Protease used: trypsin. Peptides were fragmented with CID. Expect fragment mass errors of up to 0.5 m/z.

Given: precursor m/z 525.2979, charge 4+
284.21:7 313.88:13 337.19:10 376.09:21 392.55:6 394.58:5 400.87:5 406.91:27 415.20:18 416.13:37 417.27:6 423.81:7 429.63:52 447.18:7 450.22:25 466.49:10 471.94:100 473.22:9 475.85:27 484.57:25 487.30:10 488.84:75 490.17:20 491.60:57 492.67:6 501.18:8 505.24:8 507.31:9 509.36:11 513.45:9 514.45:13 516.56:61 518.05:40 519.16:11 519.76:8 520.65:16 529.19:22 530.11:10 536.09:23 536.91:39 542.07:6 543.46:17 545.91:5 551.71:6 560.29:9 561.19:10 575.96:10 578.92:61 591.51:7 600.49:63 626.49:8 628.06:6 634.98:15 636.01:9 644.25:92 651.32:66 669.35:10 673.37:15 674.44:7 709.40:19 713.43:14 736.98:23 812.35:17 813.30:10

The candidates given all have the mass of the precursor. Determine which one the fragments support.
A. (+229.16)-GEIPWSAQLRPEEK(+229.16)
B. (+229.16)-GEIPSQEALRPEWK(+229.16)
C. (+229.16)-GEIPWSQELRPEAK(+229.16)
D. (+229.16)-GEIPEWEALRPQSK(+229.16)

Selected: C, (+229.16)-GEIPWSQELRPEAK(+229.16). b and y ions matched: 14 for A, 10 for B, 20 for C and 10 for D.

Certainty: confident
Fragment assignments: 376.09 y(1) +K(+229.16), 447.18 y(2) +A, 673.37 y(4) +PE, 471.94 y(6) 2+ +LR, 600.49 y(8) 2+ +QE, 644.25 y(9) 2+ +S, 429.63 y(9) 3+, 736.98 y(10) 2+ +W, 491.60 y(10) 3+, 416.13 b(2) +(+229.16)-GE, 529.19 b(3) +I, 812.35 b(5) +PW, 514.45 b(7) 2+ +SQ, 578.92 b(8) 2+ +E, 713.43 b(10) 2+ +LR, 505.24 b(7)-H2O 2+, 501.18 a(3), 417.27 b(2) isotope, 530.11 b(3) isotope, 674.44 y(4) isotope, 813.30 b(5) isotope